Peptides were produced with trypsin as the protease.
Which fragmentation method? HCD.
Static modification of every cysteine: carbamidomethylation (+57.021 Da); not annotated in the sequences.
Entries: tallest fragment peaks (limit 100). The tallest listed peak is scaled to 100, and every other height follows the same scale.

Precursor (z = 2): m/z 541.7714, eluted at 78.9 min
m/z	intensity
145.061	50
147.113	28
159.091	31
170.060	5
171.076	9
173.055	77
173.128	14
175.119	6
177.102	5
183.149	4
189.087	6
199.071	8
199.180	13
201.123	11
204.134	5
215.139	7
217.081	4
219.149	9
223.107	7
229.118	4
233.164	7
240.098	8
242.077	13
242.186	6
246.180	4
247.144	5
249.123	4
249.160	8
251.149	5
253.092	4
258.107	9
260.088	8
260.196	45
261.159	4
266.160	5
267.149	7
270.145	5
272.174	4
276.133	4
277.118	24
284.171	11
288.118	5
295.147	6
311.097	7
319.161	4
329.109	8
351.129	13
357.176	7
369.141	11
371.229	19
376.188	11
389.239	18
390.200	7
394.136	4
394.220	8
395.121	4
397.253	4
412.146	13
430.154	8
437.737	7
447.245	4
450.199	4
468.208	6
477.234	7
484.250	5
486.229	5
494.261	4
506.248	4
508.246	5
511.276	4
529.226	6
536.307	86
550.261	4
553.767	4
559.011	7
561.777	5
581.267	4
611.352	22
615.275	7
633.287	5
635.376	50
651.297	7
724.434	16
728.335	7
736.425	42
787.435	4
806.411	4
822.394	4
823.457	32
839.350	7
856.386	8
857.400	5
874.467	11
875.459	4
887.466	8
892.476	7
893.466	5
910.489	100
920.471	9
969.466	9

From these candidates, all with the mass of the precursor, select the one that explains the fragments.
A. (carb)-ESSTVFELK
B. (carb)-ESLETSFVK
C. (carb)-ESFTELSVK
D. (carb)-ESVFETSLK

(carb)-ESSTVFELK, choice A. How many b and y ions match? 10 for A, 6 for B, 6 for C and 6 for D.

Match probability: 99%
Ions assigned: 147.113 (y1); 260.196 (y2); 389.239 (y3); 536.307 (y4); 635.376 (y5); 736.425 (y6); 823.457 (y7); 910.489 (y8); 173.055 (b1); 260.088 (b2); 242.186 (y2-H2O); 371.229 (y3-H2O); 892.476 (y8-H2O); 893.466 (y8-NH3); 242.077 (b2-H2O); 329.109 (b3-H2O); 430.154 (b4-H2O); 529.226 (b5-H2O); 145.061 (a1); 171.076 (internal ST-H2O); 173.128 (internal TV-CO); 189.087 (internal ST); 201.123 (internal TV); 219.149 (internal VF-CO); 247.144 (internal VF); 249.123 (internal FE-CO); 277.118 (internal FE); 376.188 (internal VFE); 390.200 (internal FEL); 477.234 (internal TVFE)